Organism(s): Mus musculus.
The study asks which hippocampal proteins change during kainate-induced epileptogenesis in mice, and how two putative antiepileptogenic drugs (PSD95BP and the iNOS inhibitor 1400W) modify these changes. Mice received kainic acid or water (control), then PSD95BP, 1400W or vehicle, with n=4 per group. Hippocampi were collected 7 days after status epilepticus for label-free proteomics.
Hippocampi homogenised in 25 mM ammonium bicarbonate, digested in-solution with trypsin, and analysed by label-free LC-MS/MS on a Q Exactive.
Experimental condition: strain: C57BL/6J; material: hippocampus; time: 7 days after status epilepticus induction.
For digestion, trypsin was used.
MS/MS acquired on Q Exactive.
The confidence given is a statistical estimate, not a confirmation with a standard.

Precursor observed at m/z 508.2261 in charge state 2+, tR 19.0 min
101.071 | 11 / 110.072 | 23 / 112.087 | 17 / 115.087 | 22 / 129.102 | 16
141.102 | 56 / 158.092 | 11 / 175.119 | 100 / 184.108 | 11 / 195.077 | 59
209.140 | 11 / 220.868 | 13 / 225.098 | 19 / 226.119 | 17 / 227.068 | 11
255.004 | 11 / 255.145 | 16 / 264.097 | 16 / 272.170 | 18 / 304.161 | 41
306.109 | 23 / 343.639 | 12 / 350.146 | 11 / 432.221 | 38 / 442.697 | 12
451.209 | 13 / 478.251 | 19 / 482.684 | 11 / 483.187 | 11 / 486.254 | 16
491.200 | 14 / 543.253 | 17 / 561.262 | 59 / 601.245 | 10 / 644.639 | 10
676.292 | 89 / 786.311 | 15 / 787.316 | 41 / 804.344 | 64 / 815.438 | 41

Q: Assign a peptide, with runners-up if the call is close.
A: NPQDEQER
Reliability: 99%

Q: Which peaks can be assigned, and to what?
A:
y(1) 175.119
y(2) 304.161
y(3) 432.221
y(4) 561.262
y(5) 676.292
y(6) 804.344
y(7)++ 451.209
y(1)-NH3 158.092
y(4)-H2O 543.253
y(6)-NH3 787.316
y(7)-NH3++ 442.697
b(2)-NH3 195.077
a(2) 184.108
int(PQ) 226.119
imm Q 101.071
imm R-NH3 112.087